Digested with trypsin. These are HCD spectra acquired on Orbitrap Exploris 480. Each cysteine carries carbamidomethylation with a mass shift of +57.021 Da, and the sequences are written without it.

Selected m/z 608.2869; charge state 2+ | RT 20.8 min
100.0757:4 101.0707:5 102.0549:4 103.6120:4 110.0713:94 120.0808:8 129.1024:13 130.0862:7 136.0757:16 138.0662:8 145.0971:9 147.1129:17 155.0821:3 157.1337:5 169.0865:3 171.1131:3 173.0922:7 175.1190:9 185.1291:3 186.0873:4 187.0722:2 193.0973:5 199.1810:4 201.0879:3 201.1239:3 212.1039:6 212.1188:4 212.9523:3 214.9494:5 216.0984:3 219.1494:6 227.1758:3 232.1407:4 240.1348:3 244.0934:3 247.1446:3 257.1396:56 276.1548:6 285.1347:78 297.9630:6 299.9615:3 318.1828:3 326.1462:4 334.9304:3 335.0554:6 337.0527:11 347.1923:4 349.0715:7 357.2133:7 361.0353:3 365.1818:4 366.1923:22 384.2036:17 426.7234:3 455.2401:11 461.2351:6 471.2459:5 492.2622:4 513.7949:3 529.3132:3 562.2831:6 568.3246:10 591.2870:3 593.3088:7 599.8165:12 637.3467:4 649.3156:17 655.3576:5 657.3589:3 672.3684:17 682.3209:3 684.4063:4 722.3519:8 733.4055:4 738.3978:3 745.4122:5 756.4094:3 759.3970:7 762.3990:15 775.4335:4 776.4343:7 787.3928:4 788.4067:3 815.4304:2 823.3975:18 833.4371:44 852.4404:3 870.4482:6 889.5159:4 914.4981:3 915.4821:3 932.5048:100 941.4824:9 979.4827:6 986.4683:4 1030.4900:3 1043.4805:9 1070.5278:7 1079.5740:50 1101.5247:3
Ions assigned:
y1 175.1190
y2 232.1407
y4 492.2622
y5 593.3088
y6 722.3519
y7 823.3975
y8 986.4683
y9 1043.4805
b2 173.0922
y5-CH4SO 529.3132
y7-CH4SO 759.3970
y9-CH4SO 979.4827
b2-H2O 155.0821
b3-H2O 212.1039
a2 145.0971
immonium E 102.0549
immonium Y 136.0757
Leading candidate: ATGYTETM(+15.99)LGR
Reliability: very likely, 90%
Next best: none found
Elemental formula: C50H82N14O19S
Matched intensity: 13%
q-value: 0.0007
Species: Streptomyces albidoflavus
Neutral mass: 1214.559 Da
Probably mixed in: HFVALSTNAEK/2 at m/z 608.82, with y1 147.1129, y2 276.1548, b2 285.1347, y3 347.1923, b3 384.2036, b4 455.2401, y4 461.2351, y5 562.2831, b5 568.3246, y6 649.3156, b6 655.3576, b7 756.4094, y7 762.3990, y8 833.4371, b8 870.4482, y9 932.5048, b9 941.4824, b10 1070.5278, y10 1079.5740